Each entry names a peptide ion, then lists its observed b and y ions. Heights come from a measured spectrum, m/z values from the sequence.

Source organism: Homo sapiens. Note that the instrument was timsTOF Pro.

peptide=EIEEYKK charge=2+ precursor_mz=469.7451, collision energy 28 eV
* (275.208,57.0%) y2
* (438.271,73.3%) y3
* (567.314,47.4%) y4
* (696.356,100.0%) y5
* (792.377,31.1%) b6

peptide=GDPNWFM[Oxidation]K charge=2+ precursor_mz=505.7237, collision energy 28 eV
* (294.148,42.1%) y2
* (384.151,45.6%) b4
* (441.217,23.7%) y3
* (570.231,43.4%) b5
* (627.296,47.8%) y4
* (741.339,100.0%) y5
* (838.392,55.3%) y6

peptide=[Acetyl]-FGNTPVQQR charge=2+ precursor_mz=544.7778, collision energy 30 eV
* (247.108,70.2%) b2
* (303.178,99.2%) y2
* (361.151,87.9%) b3
* (530.305,65.3%) y4
* (559.251,99.2%) b5
* (627.357,100.0%) y5

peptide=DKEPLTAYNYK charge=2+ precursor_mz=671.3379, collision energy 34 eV
* (244.129,100.0%) b2
* (373.172,68.1%) b3
* (424.219,40.4%) y3
* (583.309,50.3%) b5
* (587.282,6.4%) y4
* (658.320,37.6%) y5
* (759.367,54.6%) y6
* (872.451,70.2%) y7
* (969.504,86.5%) y8
* (1032.500,36.2%) b9
* (1098.547,56.0%) y9

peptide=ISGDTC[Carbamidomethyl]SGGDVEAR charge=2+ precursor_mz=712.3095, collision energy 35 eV
* (373.172,83.2%) b4
* (375.199,100.0%) y3
* (474.219,49.7%) b5
* (474.267,39.9%) y4
* (589.294,74.1%) y5
* (646.315,41.3%) y6
* (703.337,31.5%) y7
* (778.304,57.3%) b8
* (790.369,76.9%) y8
* (835.325,53.9%) b9
* (950.352,28.0%) b10
* (950.400,77.6%) y9
* (1049.420,37.1%) b11
* (1051.447,62.3%) y10
* (1166.474,14.7%) y11
* (1223.496,49.7%) y12
* (1310.528,58.7%) y13

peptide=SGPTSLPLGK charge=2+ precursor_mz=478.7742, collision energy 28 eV
* (204.134,75.6%) y2
* (317.218,49.8%) y3
* (414.271,63.4%) y4
* (430.193,28.8%) b5
* (527.355,56.1%) y5
* (543.277,35.1%) b6
* (614.387,33.7%) y6
* (715.435,100.0%) y7
* (812.488,21.5%) y8

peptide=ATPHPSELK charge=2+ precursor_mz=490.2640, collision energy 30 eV
* (260.197,55.4%) y2
* (476.271,69.6%) y4
* (573.324,85.7%) y5
* (710.383,100.0%) y6
* (807.436,20.5%) y7

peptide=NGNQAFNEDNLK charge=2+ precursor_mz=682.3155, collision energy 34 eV
* (260.197,10.6%) y2
* (286.115,65.4%) b3
* (374.240,70.8%) y3
* (414.173,43.1%) b4
* (485.210,49.5%) b5
* (489.267,64.9%) y4
* (618.309,38.8%) y5
* (632.279,16.5%) b6
* (732.352,100.0%) y6
* (879.421,83.5%) y7
* (950.458,51.1%) y8
* (1078.516,21.8%) y9
* (1192.559,45.2%) y10